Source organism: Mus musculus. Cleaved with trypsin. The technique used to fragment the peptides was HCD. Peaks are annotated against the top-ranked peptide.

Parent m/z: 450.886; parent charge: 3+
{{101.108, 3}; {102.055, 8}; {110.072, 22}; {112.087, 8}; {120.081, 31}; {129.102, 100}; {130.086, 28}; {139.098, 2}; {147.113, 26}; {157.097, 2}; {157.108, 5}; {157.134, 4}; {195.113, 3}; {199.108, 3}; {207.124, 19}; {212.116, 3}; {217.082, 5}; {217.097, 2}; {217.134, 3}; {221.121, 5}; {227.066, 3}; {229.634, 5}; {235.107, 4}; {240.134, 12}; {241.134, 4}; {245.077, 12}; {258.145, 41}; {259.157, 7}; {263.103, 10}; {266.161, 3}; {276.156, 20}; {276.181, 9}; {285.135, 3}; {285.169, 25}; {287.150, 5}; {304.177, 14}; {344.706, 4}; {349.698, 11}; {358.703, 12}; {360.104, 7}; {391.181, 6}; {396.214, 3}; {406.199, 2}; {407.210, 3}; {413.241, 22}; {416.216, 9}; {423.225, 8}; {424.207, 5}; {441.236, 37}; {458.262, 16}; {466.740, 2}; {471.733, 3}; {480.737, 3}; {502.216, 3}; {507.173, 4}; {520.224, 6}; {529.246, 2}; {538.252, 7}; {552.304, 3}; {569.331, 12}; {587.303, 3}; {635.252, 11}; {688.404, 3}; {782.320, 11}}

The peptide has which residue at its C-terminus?
K, lysine.

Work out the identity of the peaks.
* 101.108 = immonium K
* 102.055 = immonium E
* 110.072 = immonium H
* 112.087 = immonium R-NH3
* 120.081 = immonium F
* 129.102 = y1-H2O
* 130.086 = y1-NH3
* 147.113 = y1
* 212.116 = b3-H2O++
* 217.082 = int DE-CO
* 221.121 = b3++
* 227.066 = int DE-H2O
* 235.107 = int FD-CO
* 245.077 = int DE
* 258.145 = y2-H2O
* 263.103 = int FD
* 266.161 = int HK
* 276.156 = y2
* 276.181 = a2
* 285.135 = int FH
* 285.169 = b4++
* 287.150 = b2-NH3
* 304.177 = b2
* 349.698 = b5-H2O++
* 358.703 = b5++
* 360.104 = int DED
* 391.181 = y3
* 407.210 = b6-H2O++
* 413.241 = a3
* 416.216 = b6++
* 423.225 = b3-H2O
* 424.207 = b3-NH3
* 441.236 = b3
* 471.733 = b7-H2O++
* 480.737 = b7++
* 502.216 = y4-H2O
* 507.173 = int FDED
* 520.224 = y4
* 529.246 = b8-H2O++
* 538.252 = b8++
* 552.304 = b4-NH3
* 569.331 = b4
* 635.252 = y5
* 782.320 = y6

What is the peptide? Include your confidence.
RFHKFDEDEK
Match probability: 99%

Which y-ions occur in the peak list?
y1, y2, y3, y4, y5 and y6.